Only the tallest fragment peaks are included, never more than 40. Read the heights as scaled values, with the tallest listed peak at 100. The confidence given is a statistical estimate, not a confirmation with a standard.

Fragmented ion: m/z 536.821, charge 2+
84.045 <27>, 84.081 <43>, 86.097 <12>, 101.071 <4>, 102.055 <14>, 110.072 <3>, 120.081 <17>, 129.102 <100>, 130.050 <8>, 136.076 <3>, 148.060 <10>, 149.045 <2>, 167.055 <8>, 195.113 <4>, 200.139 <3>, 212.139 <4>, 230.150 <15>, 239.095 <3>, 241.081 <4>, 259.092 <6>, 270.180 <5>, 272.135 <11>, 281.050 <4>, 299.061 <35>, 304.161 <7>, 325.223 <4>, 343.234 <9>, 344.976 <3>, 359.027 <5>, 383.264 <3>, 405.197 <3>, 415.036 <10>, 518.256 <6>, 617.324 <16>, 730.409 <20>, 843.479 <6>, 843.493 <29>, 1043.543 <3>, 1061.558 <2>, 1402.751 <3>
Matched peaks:
84.08	K-NH3 immonium
843.49	y7
84.05	E-H2O immonium
730.41	y6
617.32	y5
230.15	b2
102.06	E immonium
86.10	L/I immonium
148.06	y1
343.23	b3
130.05	y1-H2O
304.16	y2
518.26	y4
212.14	b2-H2O
325.22	b3-H2O
Match: TKLLVVDRE - secure
Mods: none
Share of listed intensity explained: 47%
Backbone bonds with an ion: 6 of 8
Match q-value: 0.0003
Species: Homo sapiens
Precursor neutral mass: 1071.627 Da
Order not fixed by the main ion series: T1-K2, V6-D7

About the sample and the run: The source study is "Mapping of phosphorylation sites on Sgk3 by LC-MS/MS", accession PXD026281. This sample is of Homo sapiens origin. Digestion of the proteins employed Glu-C. The peptides were measured on Q Exactive. Multiply charged fragments may be listed at their singly charged m/z, since the data were charge-deconvoluted.